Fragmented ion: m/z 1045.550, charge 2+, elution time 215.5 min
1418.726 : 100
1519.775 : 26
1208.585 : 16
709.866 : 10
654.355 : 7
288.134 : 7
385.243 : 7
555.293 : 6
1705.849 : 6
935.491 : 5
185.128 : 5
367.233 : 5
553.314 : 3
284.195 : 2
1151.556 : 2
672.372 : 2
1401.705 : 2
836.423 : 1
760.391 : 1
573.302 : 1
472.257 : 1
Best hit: LAVTWTPIGTDVNFGEITR, probability 50%; or LAVTWTPLGTDVNFGEITR, probability 50%
These differ only by I and L, which have the same mass.
What each peak is, taking the likeliest candidate:
836.42  y7
935.49  y8
1151.56  y10
1208.59  y11
1418.73  y13
709.87  y13^2
1519.78  y14
760.39  y14^2
1705.85  y15
185.13  b2
284.20  b3
385.24  b4
672.37  b6
1401.71  y13-NH3
367.23  b4-H2O
553.31  b5-H2O
654.36  b6-H2O
288.13  internal-TW

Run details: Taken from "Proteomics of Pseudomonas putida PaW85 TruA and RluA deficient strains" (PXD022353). Sample from Pseudomonas putida KT2440. Recorded for this sample: strain: PaW85 (KT2440 isogenic); material: whole cells; genotype: truA deletion; medium: M9 glucose + casamino acids; time: mid-log phase. The protein sample was treated with trypsin for digestion. Note that the instrument was LTQ Orbitrap XL.